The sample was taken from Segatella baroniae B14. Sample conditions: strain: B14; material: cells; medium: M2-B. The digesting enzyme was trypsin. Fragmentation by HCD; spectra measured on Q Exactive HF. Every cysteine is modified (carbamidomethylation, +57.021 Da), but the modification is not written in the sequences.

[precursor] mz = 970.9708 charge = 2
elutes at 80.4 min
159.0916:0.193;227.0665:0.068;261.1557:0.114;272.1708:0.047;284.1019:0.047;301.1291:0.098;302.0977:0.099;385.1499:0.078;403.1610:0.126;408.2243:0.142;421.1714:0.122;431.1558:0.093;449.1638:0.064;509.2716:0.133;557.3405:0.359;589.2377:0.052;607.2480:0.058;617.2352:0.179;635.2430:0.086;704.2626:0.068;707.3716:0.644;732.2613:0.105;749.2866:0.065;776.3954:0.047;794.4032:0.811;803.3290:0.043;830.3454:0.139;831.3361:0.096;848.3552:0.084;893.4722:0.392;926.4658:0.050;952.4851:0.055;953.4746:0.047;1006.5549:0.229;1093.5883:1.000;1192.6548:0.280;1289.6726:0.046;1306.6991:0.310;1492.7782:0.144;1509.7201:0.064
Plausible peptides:
1. EDGFWNVSLVSPTTFGGK, secure
Modified residues: none; Elemental formula: C89H129N21O28; Calculated mass: 1939.9316 Da; Precursor error: -2.3 ppm; Intensity explained: 85%; Bonds covered: 12 of 17; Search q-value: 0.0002; From protein: Glycosyl hydrolase, family 88 (PBR_2585, D8DYU0); Residues: 263-280; Neutral mass: 1939.927 Da
Ions assigned:
1093.5883  y11
794.4032  y8
707.3716  y7
893.4722  y9
1306.6991  y13
1192.6548  y12
1006.5549  y10
159.0916  immonium W
617.2352  b5-H2O
1492.7782  y14
408.2243  y4
830.3454  b7-H2O
509.2716  y5
421.1714  a4
261.1557  y3
732.2613  b6-NH3
302.0977  b3
301.1291  int. WN
831.3361  b7-NH3
431.1558  b4-H2O
635.2430  b5
848.3552  b7
227.0665  b2-H2O
749.2866  b6
449.1638  b4
607.2480  a5
776.3954  y8-H2O
1289.6726  y13-NH3